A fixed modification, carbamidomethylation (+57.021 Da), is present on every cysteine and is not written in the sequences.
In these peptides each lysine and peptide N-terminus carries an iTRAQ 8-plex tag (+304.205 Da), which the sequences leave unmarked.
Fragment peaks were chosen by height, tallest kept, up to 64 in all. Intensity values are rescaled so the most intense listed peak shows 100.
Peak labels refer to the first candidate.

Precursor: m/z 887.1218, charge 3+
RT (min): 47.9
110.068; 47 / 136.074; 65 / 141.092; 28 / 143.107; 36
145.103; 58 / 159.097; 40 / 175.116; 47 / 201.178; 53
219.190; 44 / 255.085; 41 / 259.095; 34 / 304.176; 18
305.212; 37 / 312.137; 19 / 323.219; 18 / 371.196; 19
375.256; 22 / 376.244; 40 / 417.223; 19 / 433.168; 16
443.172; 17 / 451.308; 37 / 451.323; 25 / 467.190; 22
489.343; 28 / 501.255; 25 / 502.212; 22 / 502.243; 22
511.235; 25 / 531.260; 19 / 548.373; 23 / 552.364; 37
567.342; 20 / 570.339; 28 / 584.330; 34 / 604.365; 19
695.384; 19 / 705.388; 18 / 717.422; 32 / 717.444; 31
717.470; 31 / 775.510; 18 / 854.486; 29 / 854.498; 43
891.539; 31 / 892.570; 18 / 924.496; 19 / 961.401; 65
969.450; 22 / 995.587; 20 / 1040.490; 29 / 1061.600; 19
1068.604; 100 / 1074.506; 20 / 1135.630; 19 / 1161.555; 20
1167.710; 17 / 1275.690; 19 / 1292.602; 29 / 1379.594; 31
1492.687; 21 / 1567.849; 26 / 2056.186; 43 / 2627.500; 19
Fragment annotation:
| m/z | ion |
|---|---|
| 1068.604 | b7 |
| 961.401 | y9 |
| 136.074 | imm. Y |
| 175.116 | y1 |
| 854.498 | b5 |
| 376.244 | b1 |
| 305.212 | intact tag |
| 584.330 | b8^2 |
| 717.444 | b4 |
| 1379.594 | y13 |
| 489.343 | b2 |
| 1567.849 | b12-18 |
| 501.255 | y3 |
| 467.190 | internal DHVD |
| 1492.687 | y14 |
| 1074.506 | y10 |
Best match: AILDHVDVLSMSLGGGSSDYYR, 98%
Modifications: only the fixed ones; Chemical formula: C109[13C]7H183N30[15N]O38S; Monoisotopic mass: 2658.3266 Da; Error: +6.4 ppm; Bond coverage: 11 of 21; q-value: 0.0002; From protein: Subtilisin-like protease SBT1.7 (Ahy_A01g003473, A0A445ETI5); Residues whose order the peaks leave open: L3-D4, V6-D7, S10-S12, G14-D19

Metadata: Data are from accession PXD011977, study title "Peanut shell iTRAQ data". The sample was taken from Arachis hypogaea. Recorded for this sample: run type: fraction series; material: shell; extract: high-pH reversed-phase peptide fraction; itraq channels: mixed treatment conditions. Cleavage enzyme: trypsin. Recorded on TripleTOF 5600.